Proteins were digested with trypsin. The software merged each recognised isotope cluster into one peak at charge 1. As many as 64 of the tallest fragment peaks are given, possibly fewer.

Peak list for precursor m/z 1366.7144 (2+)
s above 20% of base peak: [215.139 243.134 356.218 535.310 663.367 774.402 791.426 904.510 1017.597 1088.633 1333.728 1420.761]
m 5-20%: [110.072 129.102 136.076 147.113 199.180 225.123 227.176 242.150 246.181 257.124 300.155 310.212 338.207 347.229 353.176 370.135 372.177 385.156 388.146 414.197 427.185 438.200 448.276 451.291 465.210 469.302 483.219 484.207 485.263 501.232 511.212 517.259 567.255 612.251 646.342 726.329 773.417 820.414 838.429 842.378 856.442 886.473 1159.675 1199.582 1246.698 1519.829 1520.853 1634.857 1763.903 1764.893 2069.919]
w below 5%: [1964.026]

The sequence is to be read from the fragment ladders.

Given a precursor m/z of 1366.7144 and a charge of 2+, the neutral mass equals 2731.414 Da.

Series: y; read from: C-terminus; start: water plus a proton (19.018):
y1 147.113: +128.095 = K
y2 246.181: +99.068 = V
y3 347.229: +101.048 = T
y4 448.276: +101.047 = T
y5 535.310: +87.034 = S
y6 663.367: +128.057 = Q
y7 791.426: +128.059 = Q
y8 904.510: +113.084 = L/I
y9 1017.597: +113.087 = L/I
y10 1088.633: +71.036 = A
y11 1159.675: +71.042 = A
y12 1246.698: +87.023 = S
y13 1333.728: +87.030 = S
y14 1420.761: +87.033 = S
y15 1519.829: +99.068 = V
y16 1634.857: +115.028 = D
y17 1763.903: +129.046 = E
y19 1964.026: +200.123 = maybe L/I + S, or T + V; order not shown
Subtracting the last y ion from MH+: 768.40 = residues not identified by this step

b series, N-terminal residue first, counted from a proton (1.007):
b2 243.134: +242.127 = maybe E + L/I, or K + N; order not shown
b3 356.218: +113.084 = L/I
b4 469.302: +113.084 = L/I
b(n) 856.442: +387.140 = residues not identified by this step

The complement of y 1964.026 lies 300.10 from b 469.302: residues not identified by this step
The complement of y 1964.026 lies 87.04 from b 856.442: S
The complement of y 1763.903 lies 113.08 from b 856.442: L/I

What the steps support is (242.127 Da)LL(300.10 Da)SLEDVSSSAALLQQSTTVK; they leave the rest open. L = Leu or Ile.

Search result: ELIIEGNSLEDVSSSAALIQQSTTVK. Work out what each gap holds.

Gap 242.127 -> EL (242.127)
Gap 300.10 -> EGN (300.107)
The whole peptide comes to 2731.413 Da, against 2731.414 measured.

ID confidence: 99%
Annotated peaks: [(129.10, "y1-H2O"), (147.11, "y1"), (199.18, "int LI-CO"), (215.14, "a2"), (225.12, "b2-H2O"), (227.18, "int LI"), (242.15, "int IQ"), (243.13, "b2"), (246.18, "y2"), (257.12, "int QQ"), (300.16, "int IEG"), (338.21, "b3-H2O"), (347.23, "y3"), (356.22, "b3"), (388.15, "int EGNS"), (414.20, "int IEGN"), (448.28, "y4"), (451.29, "b4-H2O"), (469.30, "b4"), (535.31, "y5"), (646.34, "y6-NH3"), (663.37, "y6"), (773.42, "y7-H2O"), (774.40, "y7-NH3"), (791.43, "y7"), (838.43, "b8-H2O"), (856.44, "b8"), (904.51, "y8"), (1017.60, "y9"), (1088.63, "y10"), (1159.68, "y11"), (1246.70, "y12"), (1333.73, "y13"), (1420.76, "y14"), (1519.83, "y15"), (1634.86, "y16"), (1763.90, "y17"), (1764.89, "y17 13C"), (1964.03, "y19")]